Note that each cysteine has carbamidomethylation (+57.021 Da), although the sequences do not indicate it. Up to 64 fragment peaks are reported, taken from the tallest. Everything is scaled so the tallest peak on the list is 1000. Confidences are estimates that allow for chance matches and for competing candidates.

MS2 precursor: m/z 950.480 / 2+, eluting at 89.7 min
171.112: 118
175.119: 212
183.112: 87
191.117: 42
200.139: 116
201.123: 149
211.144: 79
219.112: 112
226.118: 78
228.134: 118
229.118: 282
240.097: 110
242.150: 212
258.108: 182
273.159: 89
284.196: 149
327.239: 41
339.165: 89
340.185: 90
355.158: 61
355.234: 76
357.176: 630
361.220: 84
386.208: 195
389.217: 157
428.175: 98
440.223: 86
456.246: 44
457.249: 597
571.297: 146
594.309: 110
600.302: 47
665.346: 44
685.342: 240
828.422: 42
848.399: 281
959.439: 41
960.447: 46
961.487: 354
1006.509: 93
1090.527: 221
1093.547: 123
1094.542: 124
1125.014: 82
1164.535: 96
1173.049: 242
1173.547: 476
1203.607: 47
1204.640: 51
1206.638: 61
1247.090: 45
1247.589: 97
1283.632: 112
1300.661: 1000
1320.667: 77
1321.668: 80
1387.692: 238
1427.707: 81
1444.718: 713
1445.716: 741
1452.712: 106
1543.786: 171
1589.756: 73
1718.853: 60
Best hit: VEQVGSPLELYNNPANR
ID confidence: confident, 99%
Alternatives: n/a
Modifications: none
Chemical formula: C82H130N24O28
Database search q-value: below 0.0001
Protein match: Sugar ABC transporter, ATP-binding protein (SPO1835, Q5LSD3)
Precursor neutral mass: 1898.945 Da
Order not fixed by the main ion series: V1-E2, P14-N16
Identified fragments: y11 = 1300.661, y13 M+1 = 1445.716, y13 = 1444.718, b3 = 357.176, y4 = 457.249, y8 = 961.487, b2 = 229.118, y7 = 848.399, y6 = 685.342, y12 = 1387.692, y9 = 1090.527, y1 = 175.119, internal EQ = 258.108, y14 = 1543.786, a2 = 201.123, y5 = 571.297, internal QV = 228.134, internal QV-CO = 200.139, y11-NH3 = 1283.632, internal EQ-H2O = 240.097, internal PLE = 340.185, b3-H2O = 339.165, y4-NH3 = 440.223, y13-NH3 = 1427.707, internal PL = 211.144, b6 = 600.302, y10 = 1203.607, b4 = 456.246
Likely co-fragmented peptide: IGIAFPSQDAEGAHMNLSGGGVAAHAPNR (3+), giving b2 = 171.112, b3 = 284.196, b4 = 355.234, y5 = 594.309, y6 = 665.346, y12 = 1093.547, y13 = 1206.638, y14 = 1320.667

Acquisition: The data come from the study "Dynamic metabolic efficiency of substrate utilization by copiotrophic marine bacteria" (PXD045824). Species listed for the study: Alteromonas macleodii and Ruegeria pomeroyi DSS-3. Peptides were generated by digestion with trypsin. The spectra were recorded on Orbitrap Fusion.